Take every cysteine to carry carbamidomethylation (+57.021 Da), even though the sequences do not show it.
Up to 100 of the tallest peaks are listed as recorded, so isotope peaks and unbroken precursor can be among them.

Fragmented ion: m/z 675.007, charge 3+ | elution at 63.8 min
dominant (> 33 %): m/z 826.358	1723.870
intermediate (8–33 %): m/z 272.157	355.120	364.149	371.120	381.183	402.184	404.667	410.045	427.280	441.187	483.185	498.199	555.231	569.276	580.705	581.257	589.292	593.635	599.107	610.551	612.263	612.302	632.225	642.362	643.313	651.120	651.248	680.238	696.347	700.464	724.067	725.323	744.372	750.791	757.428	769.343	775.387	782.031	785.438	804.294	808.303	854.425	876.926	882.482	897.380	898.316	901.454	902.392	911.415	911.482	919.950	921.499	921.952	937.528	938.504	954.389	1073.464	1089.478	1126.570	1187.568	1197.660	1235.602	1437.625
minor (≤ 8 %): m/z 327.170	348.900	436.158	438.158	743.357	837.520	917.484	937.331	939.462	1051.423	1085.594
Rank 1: ALDPSRPVTFITDSNYAR
Posterior probability: 0.90
Molecular formula: C89H139N25O29
Monoisotopic mass: 2022.0171 Da
Intensity explained: 21%
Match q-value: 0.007
Order not shown by the fragments: A1-L2, P4-V8, D13-R18
Peaks accounted for: y6 725.323 | y7 826.358 | y8 939.462 | y10 1187.568 | y15 1723.870 | y16^2 919.950 | b9 937.528 | b11 1197.660 | a3 272.157

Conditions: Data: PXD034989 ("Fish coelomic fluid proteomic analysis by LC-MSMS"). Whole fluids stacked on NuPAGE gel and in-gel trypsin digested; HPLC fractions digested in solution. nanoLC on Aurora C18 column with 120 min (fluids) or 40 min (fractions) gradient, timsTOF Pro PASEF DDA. The peptides result from digestion with trypsin. Spectra from timsTOF Pro.